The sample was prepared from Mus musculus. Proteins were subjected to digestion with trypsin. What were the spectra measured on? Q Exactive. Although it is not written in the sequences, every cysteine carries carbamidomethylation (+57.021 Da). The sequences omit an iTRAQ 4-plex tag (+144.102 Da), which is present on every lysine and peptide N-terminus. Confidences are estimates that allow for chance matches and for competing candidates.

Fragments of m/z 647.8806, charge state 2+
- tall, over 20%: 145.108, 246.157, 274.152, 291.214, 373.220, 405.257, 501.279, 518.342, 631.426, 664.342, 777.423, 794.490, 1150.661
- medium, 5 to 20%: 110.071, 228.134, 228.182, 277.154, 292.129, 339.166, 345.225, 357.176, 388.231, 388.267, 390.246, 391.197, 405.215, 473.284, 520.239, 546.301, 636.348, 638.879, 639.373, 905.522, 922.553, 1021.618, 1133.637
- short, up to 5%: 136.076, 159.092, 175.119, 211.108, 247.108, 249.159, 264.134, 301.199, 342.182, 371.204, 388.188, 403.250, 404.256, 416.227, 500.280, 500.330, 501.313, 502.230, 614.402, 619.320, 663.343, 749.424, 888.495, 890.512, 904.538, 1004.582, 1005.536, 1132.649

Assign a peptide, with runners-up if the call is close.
{"EVQYLLNK": 0.99}

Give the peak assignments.
immonium Y (136.08); tag ion (145.11); VQ internal (228.13); a1 (246.16); YL-CO internal (249.16); QY-CO internal (264.13); b1 (274.15); YL internal (277.15); y1 (291.21); QY internal (292.13); a2 (345.23); b2 (373.22); y2-NH3 (388.23); VQY internal (391.20); QYL internal (405.22); y2 (405.26); a3 (473.28); y3-H2O (500.33); b3 (501.28); y3-NH3 (501.31); y3 (518.34); y4-NH3 (614.40); y4 (631.43); a4 (636.35); parent-H2O^2 (638.88); parent-NH3^2 (639.37); b4 (664.34); b5 (777.42); y5 (794.49); b6 (890.51); y6-NH3 (905.52); y6 (922.55); y7-NH3 (1004.58); y7 (1021.62)

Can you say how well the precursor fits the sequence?
Against the calculated m/z of 647.8841, the error is -5.4 ppm.